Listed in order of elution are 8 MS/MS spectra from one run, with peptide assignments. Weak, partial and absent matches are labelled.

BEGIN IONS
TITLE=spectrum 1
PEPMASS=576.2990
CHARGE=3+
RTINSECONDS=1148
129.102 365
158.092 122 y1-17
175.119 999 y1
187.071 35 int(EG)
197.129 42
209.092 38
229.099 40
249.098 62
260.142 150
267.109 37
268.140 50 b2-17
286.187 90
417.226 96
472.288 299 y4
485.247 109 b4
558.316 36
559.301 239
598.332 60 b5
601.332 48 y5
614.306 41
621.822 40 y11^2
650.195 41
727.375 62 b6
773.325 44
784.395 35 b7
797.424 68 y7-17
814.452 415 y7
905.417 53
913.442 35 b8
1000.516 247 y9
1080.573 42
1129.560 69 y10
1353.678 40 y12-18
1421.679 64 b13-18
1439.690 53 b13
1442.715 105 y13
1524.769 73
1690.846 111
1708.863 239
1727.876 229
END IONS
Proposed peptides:
* QRAELEGEGREPSIR | high, 99%
Formula: C70H119N25O26
Calculated mass: 1725.8758 Da
Error: -0.4 ppm
Protein: Glutamate--tRNA ligase (gltX, A0A0B6ADX5)
Protein positions: 142-156
Taxon: Priestia megaterium

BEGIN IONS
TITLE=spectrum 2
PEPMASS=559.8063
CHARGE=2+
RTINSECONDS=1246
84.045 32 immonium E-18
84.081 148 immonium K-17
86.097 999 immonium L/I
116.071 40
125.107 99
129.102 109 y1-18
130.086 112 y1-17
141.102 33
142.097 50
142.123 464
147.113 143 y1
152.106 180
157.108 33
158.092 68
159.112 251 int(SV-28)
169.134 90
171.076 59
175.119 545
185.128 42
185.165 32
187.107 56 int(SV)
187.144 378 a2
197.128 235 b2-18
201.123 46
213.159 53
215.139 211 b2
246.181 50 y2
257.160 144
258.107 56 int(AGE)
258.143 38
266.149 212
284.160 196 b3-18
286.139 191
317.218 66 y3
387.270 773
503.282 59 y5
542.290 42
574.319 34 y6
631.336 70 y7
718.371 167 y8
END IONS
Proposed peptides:
* LTSVSGAGEAVK | high, 99%
Formula: C47H83N13O18
Calculated mass: 1117.5979 Da
Error: +0.1 ppm
Protein: Putative competence-damage inducible protein (cinA, A0A0B6ARR7)
Protein positions: 289-300
Taxon: Priestia megaterium

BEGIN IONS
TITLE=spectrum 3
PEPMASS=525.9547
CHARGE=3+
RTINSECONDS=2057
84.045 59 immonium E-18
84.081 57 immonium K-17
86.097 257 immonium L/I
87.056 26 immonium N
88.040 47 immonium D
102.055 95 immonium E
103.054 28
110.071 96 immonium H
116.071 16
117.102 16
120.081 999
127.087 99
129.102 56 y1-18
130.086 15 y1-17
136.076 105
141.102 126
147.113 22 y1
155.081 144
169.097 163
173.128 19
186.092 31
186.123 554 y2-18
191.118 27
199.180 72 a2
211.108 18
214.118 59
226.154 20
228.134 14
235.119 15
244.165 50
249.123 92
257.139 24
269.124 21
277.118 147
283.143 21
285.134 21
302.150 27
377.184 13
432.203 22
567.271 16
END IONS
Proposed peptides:
* LIQGHADIPLNEAGK | low, 60%

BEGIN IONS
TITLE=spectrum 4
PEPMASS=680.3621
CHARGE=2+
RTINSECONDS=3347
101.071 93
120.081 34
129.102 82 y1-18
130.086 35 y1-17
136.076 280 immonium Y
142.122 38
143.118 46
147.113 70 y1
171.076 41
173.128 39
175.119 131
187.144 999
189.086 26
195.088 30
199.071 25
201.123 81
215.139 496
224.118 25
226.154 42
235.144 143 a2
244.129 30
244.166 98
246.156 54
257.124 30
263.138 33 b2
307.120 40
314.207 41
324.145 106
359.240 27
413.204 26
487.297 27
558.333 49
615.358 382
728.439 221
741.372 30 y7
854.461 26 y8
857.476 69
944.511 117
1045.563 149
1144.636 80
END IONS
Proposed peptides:
* VYSGVLSSGSYIK | fairly high, 90%
Formula: C62H98N14O20
Calculated mass: 1358.7082 Da
Error: +1.1 ppm
Protein: Elongation factor G (fusA, A0A0B6ALB8)
Protein positions: 329-341
Taxon: Priestia megaterium
Further peaks fit a co-eluting peptide: TIVTSEIGAQIAR [z=2] - y1 175.119, b2 215.139, y2 246.156, b3 314.207, y3 359.240, y4 487.297, y5 558.333, y6 615.358, y7 728.439, y9 944.511, y10 1045.563, y11 1144.636

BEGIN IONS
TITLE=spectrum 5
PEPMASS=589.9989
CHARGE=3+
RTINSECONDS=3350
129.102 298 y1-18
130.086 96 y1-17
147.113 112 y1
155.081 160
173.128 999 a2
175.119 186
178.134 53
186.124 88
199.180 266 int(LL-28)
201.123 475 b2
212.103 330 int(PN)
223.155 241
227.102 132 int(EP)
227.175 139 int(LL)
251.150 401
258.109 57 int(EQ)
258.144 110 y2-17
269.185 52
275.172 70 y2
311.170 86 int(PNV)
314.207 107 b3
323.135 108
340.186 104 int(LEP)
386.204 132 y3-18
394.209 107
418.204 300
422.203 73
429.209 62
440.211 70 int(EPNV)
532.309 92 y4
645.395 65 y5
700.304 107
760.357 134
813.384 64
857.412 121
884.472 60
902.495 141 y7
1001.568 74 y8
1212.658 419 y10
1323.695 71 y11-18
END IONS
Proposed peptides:
* SLLLEPNVEQIKEQK | high, 99%
Formula: C78H134N20O26
Calculated mass: 1766.9778 Da
Error: -1.7 ppm
Protein: Phosphoribosylformylglycinamidine synthase subunit PurL (purL, A0A0B6APX6)
Protein positions: 2-16
Taxon: Priestia megaterium
Further peaks fit a co-eluting peptide: LNDHGYIVPGLGDAGDR [z=3] - y1 175.119, y4 418.204, b6 700.304, y8 760.357, b7 813.384, y9 857.412

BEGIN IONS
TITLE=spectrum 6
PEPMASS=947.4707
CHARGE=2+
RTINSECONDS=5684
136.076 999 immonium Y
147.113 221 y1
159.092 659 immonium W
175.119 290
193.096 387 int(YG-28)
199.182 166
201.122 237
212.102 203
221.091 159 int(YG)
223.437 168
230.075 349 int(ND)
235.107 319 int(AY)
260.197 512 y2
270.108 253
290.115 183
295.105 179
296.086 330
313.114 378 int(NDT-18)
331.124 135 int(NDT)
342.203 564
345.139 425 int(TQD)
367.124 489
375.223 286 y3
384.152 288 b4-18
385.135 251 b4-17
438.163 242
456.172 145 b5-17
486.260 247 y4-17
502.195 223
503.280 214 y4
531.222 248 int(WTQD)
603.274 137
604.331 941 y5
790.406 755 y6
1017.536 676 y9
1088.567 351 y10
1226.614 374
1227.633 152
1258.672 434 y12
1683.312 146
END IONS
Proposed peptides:
* ANDTAYGLAAGVWTQDLK | high, 98%
Formula: C84H128N22O28
Calculated mass: 1892.9268 Da
Error: +0.0 ppm
Protein: Aldehyde dehydrogenase family protein (BG04_4339, A0A0B6ADK7)
Protein positions: 411-428
Taxon: Priestia megaterium

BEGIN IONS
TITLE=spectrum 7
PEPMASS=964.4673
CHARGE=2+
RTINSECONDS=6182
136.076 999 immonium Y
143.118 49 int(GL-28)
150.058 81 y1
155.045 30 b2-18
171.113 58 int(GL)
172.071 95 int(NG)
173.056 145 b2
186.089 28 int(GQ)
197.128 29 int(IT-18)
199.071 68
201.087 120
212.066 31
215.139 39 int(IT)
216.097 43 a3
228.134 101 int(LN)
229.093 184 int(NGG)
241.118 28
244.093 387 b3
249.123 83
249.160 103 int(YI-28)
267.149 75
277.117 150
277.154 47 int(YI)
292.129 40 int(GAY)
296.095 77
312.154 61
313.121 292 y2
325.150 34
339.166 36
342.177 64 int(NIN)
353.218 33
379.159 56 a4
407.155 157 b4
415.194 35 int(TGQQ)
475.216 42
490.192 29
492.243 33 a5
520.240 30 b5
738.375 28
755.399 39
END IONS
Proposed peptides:
* DGAYITGQQLNINGGLYM | fairly high, 90%
Formula: C84H130N22O28S
Calculated mass: 1926.9146 Da
Error: +2.8 ppm
Protein: glucose 1-dehydrogenase [NAD(P)(+)] (fabG, A0A0B6AJ94)
Protein positions: 230-247
Taxon: Priestia megaterium

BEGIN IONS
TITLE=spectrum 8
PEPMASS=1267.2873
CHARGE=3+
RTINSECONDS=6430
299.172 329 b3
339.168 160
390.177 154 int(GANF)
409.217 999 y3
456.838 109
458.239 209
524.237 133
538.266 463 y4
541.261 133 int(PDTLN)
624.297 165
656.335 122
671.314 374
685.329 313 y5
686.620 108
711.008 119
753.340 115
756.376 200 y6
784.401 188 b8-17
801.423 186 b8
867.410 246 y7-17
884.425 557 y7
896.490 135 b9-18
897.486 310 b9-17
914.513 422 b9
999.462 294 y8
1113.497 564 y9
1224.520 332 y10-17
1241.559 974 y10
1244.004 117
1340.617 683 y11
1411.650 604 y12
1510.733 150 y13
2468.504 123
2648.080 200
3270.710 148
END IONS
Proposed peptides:
* IQGIGANFIPDTLNTEVYDEVVAVQNDQAFEYAR | fairly high, 90%
Formula: C169H255N43O57
Calculated mass: 3798.8377 Da
Error: +0.6 ppm
Protein: Cysteine synthase (cysK, A0A0B6AH14)
Protein positions: 220-253
Taxon: Priestia megaterium

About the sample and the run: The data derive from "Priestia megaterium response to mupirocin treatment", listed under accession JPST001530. The sample originates from Priestia megaterium NBRC 15308 = ATCC 14581. Conditions of this sample: strain: NBRC 15308 (ATCC 14581). Protease used: trypsin. Acquired on Q Exactive.